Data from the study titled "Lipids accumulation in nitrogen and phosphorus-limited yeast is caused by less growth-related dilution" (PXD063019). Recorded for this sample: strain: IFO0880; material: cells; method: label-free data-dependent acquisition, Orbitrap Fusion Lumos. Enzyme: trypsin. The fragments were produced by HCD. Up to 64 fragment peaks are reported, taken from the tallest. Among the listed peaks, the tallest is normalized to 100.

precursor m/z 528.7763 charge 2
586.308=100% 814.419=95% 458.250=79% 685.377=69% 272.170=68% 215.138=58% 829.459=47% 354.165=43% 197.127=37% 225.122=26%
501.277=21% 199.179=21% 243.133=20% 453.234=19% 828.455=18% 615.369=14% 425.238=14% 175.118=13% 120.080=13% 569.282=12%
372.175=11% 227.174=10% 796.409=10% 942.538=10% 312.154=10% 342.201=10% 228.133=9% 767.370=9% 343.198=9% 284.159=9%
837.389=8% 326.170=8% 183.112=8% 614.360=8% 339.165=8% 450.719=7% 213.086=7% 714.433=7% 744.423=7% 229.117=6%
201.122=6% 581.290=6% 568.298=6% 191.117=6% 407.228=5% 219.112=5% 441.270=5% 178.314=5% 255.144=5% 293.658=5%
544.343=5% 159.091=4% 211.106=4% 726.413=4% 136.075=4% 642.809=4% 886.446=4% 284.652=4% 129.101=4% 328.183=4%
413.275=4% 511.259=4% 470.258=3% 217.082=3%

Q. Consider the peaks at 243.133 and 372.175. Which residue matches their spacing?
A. Delta = 129.042; match: glutamate (E) (residue mass 129.043).

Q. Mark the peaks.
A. {"y(1)": 175.118, "y(2)": 272.170, "y(3)": 458.250, "y(4)": 586.308, "y(4)++": 293.658, "y(5)": 685.377, "y(6)": 814.419, "b(2)": 243.133, "b(3)": 372.175, "y(2)-NH3": 255.144, "y(4)-H2O": 568.298, "y(4)-NH3": 569.282, "y(6)-H2O": 796.409, "b(2)-H2O": 225.122, "b(3)-H2O": 354.165, "b(4)-H2O": 453.234, "b(5)-H2O": 581.290, "b(6)-H2O": 767.370, "a(2)": 215.138, "internal-EV-CO": 201.122, "internal-EV-H2O": 211.106, "internal-VQ": 228.133, "internal-EV": 229.117, "internal-LEV": 342.201, "internal-LEVQ": 470.258, "immonium W": 159.091}

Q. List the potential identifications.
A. ELEVQWPR
Assignment confidence: 99%

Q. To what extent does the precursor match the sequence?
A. Calculated m/z: 528.7773; error: -1.8 ppm.

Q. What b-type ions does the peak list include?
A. b2 and b3.

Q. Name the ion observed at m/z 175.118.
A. The signal at m/z 175.118 is annotated y(1): the last residue (R), charge 1+.